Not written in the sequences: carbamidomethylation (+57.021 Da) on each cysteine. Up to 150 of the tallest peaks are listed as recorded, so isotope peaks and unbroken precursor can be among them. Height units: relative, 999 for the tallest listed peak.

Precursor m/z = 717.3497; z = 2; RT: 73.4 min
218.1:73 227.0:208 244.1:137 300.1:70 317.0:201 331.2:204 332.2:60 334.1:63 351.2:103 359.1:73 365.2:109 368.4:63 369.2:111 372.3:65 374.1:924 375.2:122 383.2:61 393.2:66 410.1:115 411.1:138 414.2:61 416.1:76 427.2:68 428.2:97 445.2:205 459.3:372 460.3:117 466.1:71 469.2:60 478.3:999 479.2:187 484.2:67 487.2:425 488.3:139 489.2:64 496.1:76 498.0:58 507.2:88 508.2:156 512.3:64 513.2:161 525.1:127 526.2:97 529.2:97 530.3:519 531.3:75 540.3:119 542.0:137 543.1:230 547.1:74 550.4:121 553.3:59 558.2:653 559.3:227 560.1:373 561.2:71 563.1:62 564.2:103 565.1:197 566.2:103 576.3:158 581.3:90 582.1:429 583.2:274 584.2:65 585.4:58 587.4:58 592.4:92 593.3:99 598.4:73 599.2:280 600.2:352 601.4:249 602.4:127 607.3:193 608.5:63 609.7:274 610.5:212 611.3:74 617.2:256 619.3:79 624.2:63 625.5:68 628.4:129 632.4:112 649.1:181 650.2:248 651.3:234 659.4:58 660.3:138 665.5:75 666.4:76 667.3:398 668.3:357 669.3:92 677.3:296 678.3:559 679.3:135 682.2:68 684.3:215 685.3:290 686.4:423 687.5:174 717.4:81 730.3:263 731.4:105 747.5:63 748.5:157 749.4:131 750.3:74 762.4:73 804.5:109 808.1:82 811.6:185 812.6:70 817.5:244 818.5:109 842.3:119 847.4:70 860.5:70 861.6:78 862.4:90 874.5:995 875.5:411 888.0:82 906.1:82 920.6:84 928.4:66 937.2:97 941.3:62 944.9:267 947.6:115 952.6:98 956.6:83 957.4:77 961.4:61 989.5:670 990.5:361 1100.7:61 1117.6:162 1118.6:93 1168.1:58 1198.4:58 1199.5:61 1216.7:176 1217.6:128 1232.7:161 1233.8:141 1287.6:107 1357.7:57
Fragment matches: 218.1 y2 +AK | 331.2 y3 +L | 478.3 y4 +F | 607.3 y5 +E | 817.5 y7 +IP | 874.5 y8 +G | 989.5 y9 +D | 1117.6 y10 +Q | 1232.7 y11 +D | 317.0 b3 +SND | 445.2 b4 +Q | 560.1 b5 +D | 617.2 b6 +G | 730.3 b7 +I | 1287.6 b12 | 300.1 b3-NH3 | 427.2 b4-H2O | 428.2 b4-NH3 | 543.1 b5-NH3 | 599.2 b6-H2O | 600.2 b6-NH3 | 1199.5 b11-NH3 | 928.4 a9 | 479.2 y4 iso1 | 561.2 b5 iso1 | 608.5 y5 iso1 | 731.4 b7 iso1 | 818.5 y7 iso1 | 875.5 y8 iso1 | 990.5 y9 iso1 | 1118.6 y10 iso1 | 1233.8 y11 iso1
Top candidate: SNDQDGIPEFLAK
Match confidence: 99%
Runners-up: none
PTMs: none | Chemical formula: C62H96N16O23 | Calculated monoisotopic mass: 1432.6834 Da | Explained intensity: 31% | Bonds covered: 11 of 12 | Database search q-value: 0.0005 | Protein match: Uncharacterized protein (mhp438, Q600L7) | Residues: 293-305 | Taxon: Mesomycoplasma hyopneumoniae | Precursor neutral mass: 1432.685 Da

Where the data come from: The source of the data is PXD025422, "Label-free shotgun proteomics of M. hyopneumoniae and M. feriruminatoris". The study's record names Mesomycoplasma hyopneumoniae 232 and Mycoplasma feriruminatoris. Conditions of this sample: strain: 232; material: cells; medium: Hayflick medium without glucose with 0.5% sodium pyruvate; time: 48 h growth. Enzyme: trypsin. Run on LTQ Orbitrap Velos, fragmented with CID. Fragment masses are of low resolution, good to about 0.5 m/z.